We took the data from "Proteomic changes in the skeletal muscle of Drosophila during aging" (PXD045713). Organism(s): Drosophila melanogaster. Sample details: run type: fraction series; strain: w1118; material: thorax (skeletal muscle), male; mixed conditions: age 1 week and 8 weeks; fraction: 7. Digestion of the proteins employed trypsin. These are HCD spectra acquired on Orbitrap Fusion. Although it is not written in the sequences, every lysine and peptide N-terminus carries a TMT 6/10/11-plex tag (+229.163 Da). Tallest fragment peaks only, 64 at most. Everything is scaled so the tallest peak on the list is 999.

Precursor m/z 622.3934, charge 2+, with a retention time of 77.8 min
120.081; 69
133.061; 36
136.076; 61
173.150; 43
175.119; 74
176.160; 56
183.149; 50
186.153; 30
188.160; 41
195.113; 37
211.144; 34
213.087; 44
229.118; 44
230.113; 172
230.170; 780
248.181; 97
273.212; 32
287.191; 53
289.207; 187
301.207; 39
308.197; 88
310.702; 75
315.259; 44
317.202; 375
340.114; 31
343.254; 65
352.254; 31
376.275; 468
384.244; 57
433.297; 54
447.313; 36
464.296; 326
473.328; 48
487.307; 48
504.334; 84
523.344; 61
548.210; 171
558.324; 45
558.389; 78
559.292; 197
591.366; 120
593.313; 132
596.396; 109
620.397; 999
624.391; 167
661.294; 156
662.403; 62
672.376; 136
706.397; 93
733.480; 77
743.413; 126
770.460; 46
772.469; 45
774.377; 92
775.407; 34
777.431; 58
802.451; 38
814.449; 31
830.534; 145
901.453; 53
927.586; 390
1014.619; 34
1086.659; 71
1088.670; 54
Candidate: SPPIPFK - confident
Formula: C55[13C]8H100N10[15N]2O13 | Share of listed intensity explained: 57% | Bonds covered: 6 of 6 | Protein's organism: Drosophila melanogaster | Precursor neutral mass: 1242.772 Da
Identified fragments: y1 (376.28) | y2 (523.34) | y3 (620.40) | y4 (733.48) | y5 (830.53) | y6 (927.59) | y6^2+ (464.30) | b1 (317.20) | b4 (624.39) | a1 (289.21) | a4 (596.40) | int PI-CO (183.15) | int PP (195.11) | int PI (211.14) | int PPI (308.20) | immonium F (120.08) | intact tag (230.17)